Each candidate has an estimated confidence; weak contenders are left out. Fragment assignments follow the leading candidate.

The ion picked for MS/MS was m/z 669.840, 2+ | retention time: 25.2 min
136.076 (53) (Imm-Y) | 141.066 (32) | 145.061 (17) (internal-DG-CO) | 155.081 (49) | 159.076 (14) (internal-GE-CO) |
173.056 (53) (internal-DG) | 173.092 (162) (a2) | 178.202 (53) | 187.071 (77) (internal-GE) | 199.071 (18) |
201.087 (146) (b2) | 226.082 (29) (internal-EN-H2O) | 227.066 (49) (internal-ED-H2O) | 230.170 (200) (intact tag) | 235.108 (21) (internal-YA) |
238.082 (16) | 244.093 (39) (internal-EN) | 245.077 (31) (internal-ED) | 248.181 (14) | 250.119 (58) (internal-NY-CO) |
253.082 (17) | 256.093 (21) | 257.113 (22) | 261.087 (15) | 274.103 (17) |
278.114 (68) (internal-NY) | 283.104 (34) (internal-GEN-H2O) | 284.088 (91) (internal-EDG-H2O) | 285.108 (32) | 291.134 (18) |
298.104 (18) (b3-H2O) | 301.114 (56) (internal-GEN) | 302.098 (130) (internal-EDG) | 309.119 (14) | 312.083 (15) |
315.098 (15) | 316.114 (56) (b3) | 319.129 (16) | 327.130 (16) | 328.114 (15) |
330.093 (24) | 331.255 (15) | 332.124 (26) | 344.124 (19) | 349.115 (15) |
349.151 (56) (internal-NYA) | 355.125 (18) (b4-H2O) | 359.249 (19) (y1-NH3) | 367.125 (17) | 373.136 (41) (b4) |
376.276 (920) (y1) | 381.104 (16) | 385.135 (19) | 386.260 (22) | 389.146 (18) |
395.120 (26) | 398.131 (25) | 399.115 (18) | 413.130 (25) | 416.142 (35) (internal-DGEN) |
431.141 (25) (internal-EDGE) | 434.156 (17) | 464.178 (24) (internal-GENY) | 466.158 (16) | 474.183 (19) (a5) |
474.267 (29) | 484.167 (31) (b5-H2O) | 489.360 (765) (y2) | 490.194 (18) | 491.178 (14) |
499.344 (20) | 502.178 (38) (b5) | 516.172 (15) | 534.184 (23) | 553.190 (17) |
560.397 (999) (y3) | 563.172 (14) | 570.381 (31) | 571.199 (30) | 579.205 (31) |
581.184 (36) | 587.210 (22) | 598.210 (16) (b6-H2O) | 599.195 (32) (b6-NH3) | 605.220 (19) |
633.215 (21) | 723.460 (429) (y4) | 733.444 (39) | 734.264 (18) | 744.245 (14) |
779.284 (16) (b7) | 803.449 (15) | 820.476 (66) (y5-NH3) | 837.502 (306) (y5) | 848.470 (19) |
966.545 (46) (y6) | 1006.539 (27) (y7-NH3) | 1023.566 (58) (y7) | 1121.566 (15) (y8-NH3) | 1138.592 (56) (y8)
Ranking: {"AEDGENYAIK[TMT6plex]": "99%"}
Chemical formula: C55[13C]4H92N13[15N]O21 | Calculated monoisotopic mass: 1337.6666 Da | Protein match: Tubulin-specific chaperone A (Tbca, P48428) | Protein positions: 42-51

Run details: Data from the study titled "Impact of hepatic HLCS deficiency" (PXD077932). The sample was taken from Mus musculus. The sample: run type: fraction series; material: liver; genotype: Hlcs floxed; time: 24 h fasted; tmt mix: eGFP-injected control and iCre-injected Hlcs liver knockout; fraction: 2. The enzyme used for digestion was trypsin. Instrument: Orbitrap Fusion Lumos; fragmentation: HCD.